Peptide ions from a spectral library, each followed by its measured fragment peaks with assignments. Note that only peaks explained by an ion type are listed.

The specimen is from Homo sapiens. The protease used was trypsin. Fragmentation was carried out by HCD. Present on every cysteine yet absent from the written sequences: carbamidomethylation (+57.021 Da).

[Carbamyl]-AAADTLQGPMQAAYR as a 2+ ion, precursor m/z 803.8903
mz[101.071]=11 = imm Q
mz[115.050]=15 = b1+
mz[115.087]=10 = int. AA-CO
mz[136.076]=17 = imm Y
mz[143.082]=11 = int. AA
mz[158.092]=18 = a2+
mz[175.119]=76 = y1+
mz[186.087]=53 = b2+
mz[187.144]=11 = int. TL-CO
mz[215.139]=16 = int. TL
mz[217.082]=14 = int. DT
mz[242.150]=17 = int. LQ
mz[257.124]=29 = b3+
mz[258.108]=20 = int. AAD
mz[372.152]=14 = b4+
mz[455.189]=27 = b5-H2O+
mz[473.199]=14 = b5+
mz[480.258]=11 = y4+
mz[836.408]=36 = y7+
mz[893.431]=100 = y8+
mz[1004.462]=23 = y9-NH3+
mz[1021.490]=46 = y9+
mz[1134.569]=13 = y10+
Estimated confidence: high, 99%